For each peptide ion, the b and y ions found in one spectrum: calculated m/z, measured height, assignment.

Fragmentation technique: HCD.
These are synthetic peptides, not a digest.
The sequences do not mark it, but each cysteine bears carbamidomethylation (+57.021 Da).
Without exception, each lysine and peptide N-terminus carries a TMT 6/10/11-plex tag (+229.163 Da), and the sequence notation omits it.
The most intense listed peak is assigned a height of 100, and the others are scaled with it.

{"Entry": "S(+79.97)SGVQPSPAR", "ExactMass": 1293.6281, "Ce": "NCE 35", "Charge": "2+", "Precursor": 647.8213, "peaks": [
  {"m_z": 175.119, "int": 100.0, "ann": "y1"},
  {"m_z": 343.209, "int": 36.0, "ann": "y3"},
  {"m_z": 397.169, "int": 45.0, "ann": "b1"},
  {"m_z": 430.241, "int": 14.0, "ann": "y4"},
  {"m_z": 527.294, "int": 80.0, "ann": "y5"},
  {"m_z": 640.290, "int": 44.0, "ann": "b4"},
  {"m_z": 655.352, "int": 26.0, "ann": "y6"},
  {"m_z": 768.349, "int": 70.0, "ann": "b5"},
  {"m_z": 811.442, "int": 30.0, "ann": "y8"},
  {"m_z": 898.474, "int": 53.0, "ann": "y9"}
]}

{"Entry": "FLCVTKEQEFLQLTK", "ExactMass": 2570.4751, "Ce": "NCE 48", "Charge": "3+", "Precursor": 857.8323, "peaks": [
  {"m_z": 376.276, "int": 66.0, "ann": "y1"},
  {"m_z": 377.239, "int": 100.0, "ann": "b1"},
  {"m_z": 477.323, "int": 43.0, "ann": "y2"},
  {"m_z": 490.323, "int": 46.0, "ann": "b2"},
  {"m_z": 590.407, "int": 17.0, "ann": "y3"},
  {"m_z": 604.367, "int": 7.0, "ann": "b6²⁺"},
  {"m_z": 650.353, "int": 54.0, "ann": "b3"},
  {"m_z": 668.889, "int": 13.0, "ann": "b7²⁺"},
  {"m_z": 718.466, "int": 10.0, "ann": "y4"},
  {"m_z": 732.918, "int": 12.0, "ann": "b8²⁺"},
  {"m_z": 749.422, "int": 19.0, "ann": "b4"},
  {"m_z": 797.439, "int": 15.0, "ann": "b9²⁺"},
  {"m_z": 831.550, "int": 6.0, "ann": "y5"},
  {"m_z": 850.469, "int": 12.0, "ann": "b5"},
  {"m_z": 870.973, "int": 3.0, "ann": "b10²⁺"},
  {"m_z": 961.572, "int": 2.0, "ann": "y12²⁺"},
  {"m_z": 978.619, "int": 3.0, "ann": "y6"},
  {"m_z": 1336.770, "int": 3.0, "ann": "b7"},
  {"m_z": 1364.762, "int": 3.0, "ann": "y9"}
]}

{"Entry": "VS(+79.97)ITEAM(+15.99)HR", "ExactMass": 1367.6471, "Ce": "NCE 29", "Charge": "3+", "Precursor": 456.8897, "peaks": [
  {"m_z": 156.593, "int": 5.0, "ann": "y2²⁺"},
  {"m_z": 175.119, "int": 33.0, "ann": "y1"},
  {"m_z": 230.110, "int": 7.0, "ann": "y3²⁺"},
  {"m_z": 265.629, "int": 38.0, "ann": "y4²⁺"},
  {"m_z": 312.178, "int": 39.0, "ann": "y2"},
  {"m_z": 329.239, "int": 14.0, "ann": "b1"},
  {"m_z": 330.150, "int": 19.0, "ann": "y5²⁺"},
  {"m_z": 380.674, "int": 39.0, "ann": "y6²⁺"},
  {"m_z": 437.216, "int": 4.0, "ann": "y7²⁺"},
  {"m_z": 459.213, "int": 40.0, "ann": "y3"},
  {"m_z": 496.237, "int": 15.0, "ann": "b2"},
  {"m_z": 530.250, "int": 100.0, "ann": "y4"},
  {"m_z": 609.321, "int": 8.0, "ann": "b3"},
  {"m_z": 659.293, "int": 70.0, "ann": "y5"},
  {"m_z": 710.369, "int": 2.0, "ann": "b4"},
  {"m_z": 760.341, "int": 15.0, "ann": "y6"},
  {"m_z": 839.411, "int": 5.0, "ann": "b5"},
  {"m_z": 910.448, "int": 3.0, "ann": "b6"}
]}

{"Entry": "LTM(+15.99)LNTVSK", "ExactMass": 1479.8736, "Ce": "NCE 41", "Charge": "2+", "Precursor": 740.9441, "peaks": [
  {"m_z": 343.254, "int": 92.0, "ann": "b1"},
  {"m_z": 376.276, "int": 55.0, "ann": "y1"},
  {"m_z": 444.302, "int": 65.0, "ann": "b2"},
  {"m_z": 463.308, "int": 100.0, "ann": "y2"},
  {"m_z": 562.376, "int": 42.0, "ann": "y3"},
  {"m_z": 591.337, "int": 11.0, "ann": "b3"},
  {"m_z": 663.424, "int": 36.0, "ann": "y4"},
  {"m_z": 704.421, "int": 5.0, "ann": "b4"},
  {"m_z": 777.467, "int": 38.0, "ann": "y5"},
  {"m_z": 818.464, "int": 6.0, "ann": "b5"},
  {"m_z": 890.551, "int": 22.0, "ann": "y6"},
  {"m_z": 919.512, "int": 5.0, "ann": "b6"},
  {"m_z": 1018.580, "int": 2.0, "ann": "b7"},
  {"m_z": 1105.612, "int": 2.0, "ann": "b8"},
  {"m_z": 1138.634, "int": 2.0, "ann": "y8"}
]}

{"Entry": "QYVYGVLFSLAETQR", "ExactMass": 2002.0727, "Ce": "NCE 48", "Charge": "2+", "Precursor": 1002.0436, "peaks": [
  {"m_z": 175.119, "int": 31.0, "ann": "y1"},
  {"m_z": 303.178, "int": 8.0, "ann": "y2"},
  {"m_z": 358.229, "int": 100.0, "ann": "b1"},
  {"m_z": 404.225, "int": 14.0, "ann": "y3"},
  {"m_z": 521.292, "int": 48.0, "ann": "b2"},
  {"m_z": 533.268, "int": 2.0, "ann": "y4"},
  {"m_z": 604.305, "int": 3.0, "ann": "y5"},
  {"m_z": 620.361, "int": 24.0, "ann": "b3"},
  {"m_z": 717.389, "int": 2.0, "ann": "y6"},
  {"m_z": 783.424, "int": 8.0, "ann": "b4"},
  {"m_z": 804.421, "int": 1.0, "ann": "y7"},
  {"m_z": 823.433, "int": 1.0, "ann": "y14²⁺"},
  {"m_z": 840.445, "int": 22.0, "ann": "b5"},
  {"m_z": 939.514, "int": 9.0, "ann": "b6"},
  {"m_z": 951.489, "int": 2.0, "ann": "y8"},
  {"m_z": 1052.598, "int": 2.0, "ann": "b7"},
  {"m_z": 1064.573, "int": 1.0, "ann": "y9"}
]}

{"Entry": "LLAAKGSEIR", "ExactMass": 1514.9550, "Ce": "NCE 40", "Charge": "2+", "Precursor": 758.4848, "peaks": [
  {"m_z": 175.119, "int": 69.0, "ann": "y1"},
  {"m_z": 288.203, "int": 100.0, "ann": "y2"},
  {"m_z": 343.254, "int": 84.0, "ann": "b1"},
  {"m_z": 417.246, "int": 6.0, "ann": "y3"},
  {"m_z": 456.338, "int": 46.0, "ann": "b2"},
  {"m_z": 459.782, "int": 4.0, "ann": "y6²⁺"},
  {"m_z": 478.339, "int": 6.0, "ann": "b5²⁺"},
  {"m_z": 495.301, "int": 4.0, "ann": "y7²⁺"},
  {"m_z": 504.278, "int": 6.0, "ann": "y4"},
  {"m_z": 527.375, "int": 32.0, "ann": "b3"},
  {"m_z": 530.819, "int": 6.0, "ann": "y8²⁺"},
  {"m_z": 550.366, "int": 4.0, "ann": "b7²⁺"},
  {"m_z": 561.299, "int": 16.0, "ann": "y5"},
  {"m_z": 587.361, "int": 9.0, "ann": "y9²⁺"},
  {"m_z": 598.413, "int": 15.0, "ann": "b4"},
  {"m_z": 614.887, "int": 23.0, "ann": "b8²⁺"},
  {"m_z": 671.429, "int": 11.0, "ann": "b9²⁺"},
  {"m_z": 918.557, "int": 7.0, "ann": "y6"},
  {"m_z": 955.670, "int": 8.0, "ann": "b5"},
  {"m_z": 989.594, "int": 12.0, "ann": "y7"},
  {"m_z": 1012.692, "int": 3.0, "ann": "b6"},
  {"m_z": 1060.631, "int": 29.0, "ann": "y8"},
  {"m_z": 1099.724, "int": 5.0, "ann": "b7"},
  {"m_z": 1173.715, "int": 37.0, "ann": "y9"},
  {"m_z": 1228.767, "int": 18.0, "ann": "b8"}
]}